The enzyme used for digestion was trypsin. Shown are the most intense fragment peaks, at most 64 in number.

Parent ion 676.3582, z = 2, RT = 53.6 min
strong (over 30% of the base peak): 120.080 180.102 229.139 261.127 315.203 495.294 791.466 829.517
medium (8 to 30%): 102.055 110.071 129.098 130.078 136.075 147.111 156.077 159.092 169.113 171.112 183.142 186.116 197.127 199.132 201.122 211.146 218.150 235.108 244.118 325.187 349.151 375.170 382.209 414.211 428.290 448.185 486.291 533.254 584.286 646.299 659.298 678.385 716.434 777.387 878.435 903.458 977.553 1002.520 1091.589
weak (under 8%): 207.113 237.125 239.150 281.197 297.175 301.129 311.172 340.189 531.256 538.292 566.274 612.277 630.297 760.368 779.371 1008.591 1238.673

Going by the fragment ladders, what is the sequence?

The precursor m/z of 676.3582 at charge 2+ translates to a neutral mass of 1350.702 Da.

Here is the y series, read from the C-terminus and starting from water plus a proton (19.018):
y1 147.111: +128.093 = K
y2 218.150: +71.039 = A
y3 315.203: +97.053 = P
y4 428.290: +113.087 = L/I
y6 678.385: +250.095 = a gap that fits C + F, or S + Y (order open)
y7 791.466: +113.081 = L/I
y8 977.553: +186.087 = W
y9 1091.589: +114.036 = N
Mass difference, last y ion to MH+: 260.12 = a gap that fits L/I + M(+15.99), or P + Y (order open)

b ions, from the N-terminus, starting at a proton (1.007):
b2 261.127: +260.120 = a gap that fits L/I + M(+15.99), or P + Y (order open)
b3 375.170: +114.043 = N

Putting the steps together: <260.120>NWL<250.095>LPAK. This is not a full sequence. Leu and Ile weigh the same, so both are written L.

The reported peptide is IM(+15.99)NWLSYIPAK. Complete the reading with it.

IM(+15.99) weighs 260.119, for the gap of 260.120.
SY weighs 250.095, for the gap of 250.095.
Peptide mass: 1350.701 Da (calculated).

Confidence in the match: 99%
Interpreted peaks: immonium Y = 136.075; y1 = 147.111; immonium W = 159.092; b2-CH4SO = 197.127; y2-NH3 = 201.122; y2 = 218.150; b2 = 261.127; b3-CH4SO = 311.172; y3 = 315.203; b3 = 375.170; int(NWL) = 414.211; y4 = 428.290; y6 = 678.385; y7 = 791.466; y8 = 977.553; y9 = 1091.589